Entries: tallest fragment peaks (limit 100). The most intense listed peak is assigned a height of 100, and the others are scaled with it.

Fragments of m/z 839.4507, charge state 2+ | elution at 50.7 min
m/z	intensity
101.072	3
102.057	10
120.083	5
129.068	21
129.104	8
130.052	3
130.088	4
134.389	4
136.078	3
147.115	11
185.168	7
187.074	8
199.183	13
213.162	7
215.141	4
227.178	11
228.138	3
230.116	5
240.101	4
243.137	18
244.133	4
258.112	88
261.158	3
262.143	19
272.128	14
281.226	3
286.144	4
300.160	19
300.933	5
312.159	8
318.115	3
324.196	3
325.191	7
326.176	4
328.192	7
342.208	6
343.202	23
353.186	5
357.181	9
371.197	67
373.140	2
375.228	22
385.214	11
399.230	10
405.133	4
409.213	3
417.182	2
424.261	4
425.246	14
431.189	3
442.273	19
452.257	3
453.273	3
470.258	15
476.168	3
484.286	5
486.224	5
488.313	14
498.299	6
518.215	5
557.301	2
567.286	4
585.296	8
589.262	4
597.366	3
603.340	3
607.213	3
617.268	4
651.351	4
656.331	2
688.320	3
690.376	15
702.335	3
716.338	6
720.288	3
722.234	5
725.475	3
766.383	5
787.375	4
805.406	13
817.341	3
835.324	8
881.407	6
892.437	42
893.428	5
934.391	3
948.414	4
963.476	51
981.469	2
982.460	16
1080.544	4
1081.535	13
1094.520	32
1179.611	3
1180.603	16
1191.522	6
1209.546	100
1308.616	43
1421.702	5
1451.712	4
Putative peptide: LLDGVVVTN[+0.9840]DYNLNK (prob. 0.70) or LLDGVVVTNDYNLN[+0.9840]K (prob. 0.15)
Protein match: PIN/TRAM domain-containing protein (RAK27_12740, A0AAW9KBI3)
Taxon: Carnobacterium maltaromaticum
Matched peaks (best match): y10 (1180.603) | y8 (982.460) | y9 (1081.535) | a2 (199.183) | y1 (147.115) | b2 (227.178) | b4 (399.230) | y1-H2O (129.104) | y7 (881.407) | b3 (342.208) | b5 (498.299) | y6 (766.383) | y5 (651.351) | y1-NH3 (130.088) | y2-NH3 (244.133) | y13 (1451.712) | b6 (597.366) | imm Y (136.078) | b3-H2O (324.196) | y2 (261.158)

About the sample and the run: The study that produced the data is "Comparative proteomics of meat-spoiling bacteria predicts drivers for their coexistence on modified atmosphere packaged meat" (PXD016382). Recorded for this sample: material: bacterial cells; medium: meat simulation medium; time: exponential growth phase. The sample was digested using trypsin. The fragmentation method was HCD, and the measurements were made on Q Exactive HF-X.